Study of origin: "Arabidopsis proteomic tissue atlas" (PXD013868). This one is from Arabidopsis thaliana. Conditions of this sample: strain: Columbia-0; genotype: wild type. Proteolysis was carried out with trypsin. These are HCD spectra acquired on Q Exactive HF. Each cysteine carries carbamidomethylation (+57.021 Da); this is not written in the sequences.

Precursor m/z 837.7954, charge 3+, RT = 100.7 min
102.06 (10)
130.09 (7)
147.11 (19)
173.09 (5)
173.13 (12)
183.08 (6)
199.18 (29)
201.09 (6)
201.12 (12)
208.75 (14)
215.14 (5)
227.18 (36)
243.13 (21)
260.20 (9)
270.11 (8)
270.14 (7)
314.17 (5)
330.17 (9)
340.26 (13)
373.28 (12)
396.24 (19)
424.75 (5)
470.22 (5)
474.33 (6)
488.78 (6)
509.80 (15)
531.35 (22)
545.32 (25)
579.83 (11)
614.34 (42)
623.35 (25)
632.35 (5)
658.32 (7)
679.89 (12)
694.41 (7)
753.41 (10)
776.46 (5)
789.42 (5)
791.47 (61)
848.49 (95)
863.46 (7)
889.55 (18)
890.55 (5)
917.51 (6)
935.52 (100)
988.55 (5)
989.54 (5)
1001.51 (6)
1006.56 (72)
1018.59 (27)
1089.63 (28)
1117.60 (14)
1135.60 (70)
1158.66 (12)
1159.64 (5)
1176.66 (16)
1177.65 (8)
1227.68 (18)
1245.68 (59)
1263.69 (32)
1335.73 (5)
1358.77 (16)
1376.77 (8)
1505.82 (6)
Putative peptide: LLILEHGLEASSIEASGPYGTLLK
Match probability: 0.99
Other contenders: nothing close
Modifications: none
Formula: C114H187N27O36
Share of listed intensity explained: 88%
Backbone bonds with an ion: 19 of 23
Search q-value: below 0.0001
Residues whose order the peaks leave open: L4-G7
Fragment matches:
imm. E: 102.06
y1-NH3: 130.09
y1: 147.11
int(EA-CO): 173.09
int(SI-CO): 173.13
int(EA-H2O): 183.08
a2: 199.18
int(EA): 201.09
int(SI): 201.12
int(TL): 215.14
b2: 227.18
int(LE): 243.13
y2: 260.20
int(LEA): 314.17
int(SIE): 330.17
b3: 340.26
y3: 373.28
y7^2+: 396.24
y8^2+: 424.75
y4: 474.33
b9^2+: 509.80
y5: 531.35
b10^2+: 545.32
b11-H2O^2+: 579.83
b12-H2O^2+: 623.35
b12^2+: 632.35
b13-H2O^2+: 679.89
y6: 694.41
b14^2+: 753.41
b7: 776.46
y7: 791.47
y8: 848.49
b8: 889.55
y9-H2O: 917.51
y9: 935.52
y10-H2O: 988.55
y10-NH3: 989.54
y10: 1006.56
b9: 1018.59
b10: 1089.63
y11-H2O: 1117.60
y11: 1135.60
b11-H2O: 1158.66
b11: 1176.66
b12-H2O: 1245.68
b12: 1263.69
b13-H2O: 1358.77
b13: 1376.77
b14: 1505.82